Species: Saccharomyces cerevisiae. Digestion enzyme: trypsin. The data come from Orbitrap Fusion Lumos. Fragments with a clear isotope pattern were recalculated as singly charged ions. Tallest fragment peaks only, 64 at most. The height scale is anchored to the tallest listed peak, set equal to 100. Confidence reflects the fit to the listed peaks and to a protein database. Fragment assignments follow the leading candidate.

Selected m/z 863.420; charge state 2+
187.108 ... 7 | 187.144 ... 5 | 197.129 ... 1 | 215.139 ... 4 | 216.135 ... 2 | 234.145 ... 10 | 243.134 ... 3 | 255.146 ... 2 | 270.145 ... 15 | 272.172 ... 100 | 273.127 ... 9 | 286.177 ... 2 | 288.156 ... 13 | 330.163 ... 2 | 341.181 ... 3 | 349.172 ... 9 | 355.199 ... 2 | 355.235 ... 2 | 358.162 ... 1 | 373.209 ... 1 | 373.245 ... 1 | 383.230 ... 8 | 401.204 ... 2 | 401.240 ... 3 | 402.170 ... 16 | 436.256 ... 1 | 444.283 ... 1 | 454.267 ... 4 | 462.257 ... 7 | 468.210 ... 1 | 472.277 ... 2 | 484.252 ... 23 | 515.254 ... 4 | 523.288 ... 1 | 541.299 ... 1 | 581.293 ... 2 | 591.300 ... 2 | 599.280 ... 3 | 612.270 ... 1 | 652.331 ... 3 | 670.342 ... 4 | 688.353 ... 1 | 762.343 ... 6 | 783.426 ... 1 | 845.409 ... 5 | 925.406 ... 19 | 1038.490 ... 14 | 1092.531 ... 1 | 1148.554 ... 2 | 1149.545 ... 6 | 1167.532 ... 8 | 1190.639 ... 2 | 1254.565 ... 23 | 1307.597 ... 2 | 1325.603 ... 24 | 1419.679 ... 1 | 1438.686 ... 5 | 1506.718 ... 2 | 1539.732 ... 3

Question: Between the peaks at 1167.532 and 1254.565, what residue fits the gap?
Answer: Observed difference: 87.033. Matching residue: serine (S). Residue mass: 87.032.

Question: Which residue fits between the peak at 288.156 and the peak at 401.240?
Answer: The spacing comes out at 113.084. That corresponds to leucine or isoleucine (L/I), residue mass 113.084.

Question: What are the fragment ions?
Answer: y2 +PR 272.172, y4 +PD 484.252, y5 +D 599.280, y6 +Y 762.343, y7 +Y 925.406, y8 +I 1038.490, y9 +E 1167.532, y10 +S 1254.565, y11 +A 1325.603, y12 +I 1438.686, y13 +T 1539.732, b2 +SV 187.108, b3 +T 288.156, b4 +I 401.240, b5 +A 472.277, b7 +SE 688.353, y2-NH3 255.146, y11-H2O 1307.597, b3-H2O 270.145, b4-H2O 383.230, b5-H2O 454.267, b6-H2O 541.299, b7-H2O 670.342, b8-H2O 783.426, a4 373.245, a5 444.283, int(TI-CO) 187.144, int(TI-H2O) 197.129, int(TI) 215.139, int(EI) 243.134, int(TIA) 286.177, int(TIAS) 373.209, int(IASE) 401.204

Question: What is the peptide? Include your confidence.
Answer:
- SVTIASEIYYDPDPR [secure, 99%]